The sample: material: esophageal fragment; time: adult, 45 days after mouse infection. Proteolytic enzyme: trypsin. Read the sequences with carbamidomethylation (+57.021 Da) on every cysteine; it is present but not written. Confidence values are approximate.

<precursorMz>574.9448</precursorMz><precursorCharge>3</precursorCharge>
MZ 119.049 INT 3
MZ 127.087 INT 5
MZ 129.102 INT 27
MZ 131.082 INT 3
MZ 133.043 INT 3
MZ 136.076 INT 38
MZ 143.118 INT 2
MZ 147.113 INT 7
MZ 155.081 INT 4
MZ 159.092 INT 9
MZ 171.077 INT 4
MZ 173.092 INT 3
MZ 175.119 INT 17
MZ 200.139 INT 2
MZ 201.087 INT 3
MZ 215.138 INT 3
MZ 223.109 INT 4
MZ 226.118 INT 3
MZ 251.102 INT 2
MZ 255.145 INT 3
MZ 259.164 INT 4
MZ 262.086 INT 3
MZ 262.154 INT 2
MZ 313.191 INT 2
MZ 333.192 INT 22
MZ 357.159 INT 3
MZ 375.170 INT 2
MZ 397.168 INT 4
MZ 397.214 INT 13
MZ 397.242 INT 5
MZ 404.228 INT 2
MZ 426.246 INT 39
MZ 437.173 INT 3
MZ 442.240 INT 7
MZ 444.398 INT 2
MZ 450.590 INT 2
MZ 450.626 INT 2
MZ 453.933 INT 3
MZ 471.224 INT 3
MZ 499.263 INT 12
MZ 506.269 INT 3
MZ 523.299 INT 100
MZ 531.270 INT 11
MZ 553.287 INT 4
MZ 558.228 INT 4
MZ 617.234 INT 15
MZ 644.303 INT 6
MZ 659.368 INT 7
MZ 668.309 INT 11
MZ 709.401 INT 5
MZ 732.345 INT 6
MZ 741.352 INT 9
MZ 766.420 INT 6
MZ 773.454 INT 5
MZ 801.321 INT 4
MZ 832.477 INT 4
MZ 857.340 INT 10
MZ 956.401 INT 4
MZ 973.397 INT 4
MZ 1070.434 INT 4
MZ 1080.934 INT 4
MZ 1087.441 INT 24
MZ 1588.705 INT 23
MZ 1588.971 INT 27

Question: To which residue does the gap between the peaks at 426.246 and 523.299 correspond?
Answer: Gap of 97.053 observed, consistent with residue mass 97.053 for proline (P).

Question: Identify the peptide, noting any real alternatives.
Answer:
1) YSDNHPSATNIPPGPR - 0.99

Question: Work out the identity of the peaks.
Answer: 127.087 int(PG-CO) | 136.076 imm Y | 155.081 int(PG) | 173.092 int(AT) | 175.119 y1 | 223.109 a2 | 251.102 b2 | 255.145 y2-NH3 | 262.154 y5++ | 426.246 y4 | 506.269 y5-NH3 | 523.299 y5 | 617.234 b5 | 801.321 b7 | 973.397 b9 | 1087.441 b10

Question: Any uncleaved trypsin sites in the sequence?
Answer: No site was missed.

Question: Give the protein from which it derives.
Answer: Uncharacterized protein (A0A5K4FCX7), residues 1030 to 1045.

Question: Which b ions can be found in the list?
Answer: b2, b5, b7, b9 and b10.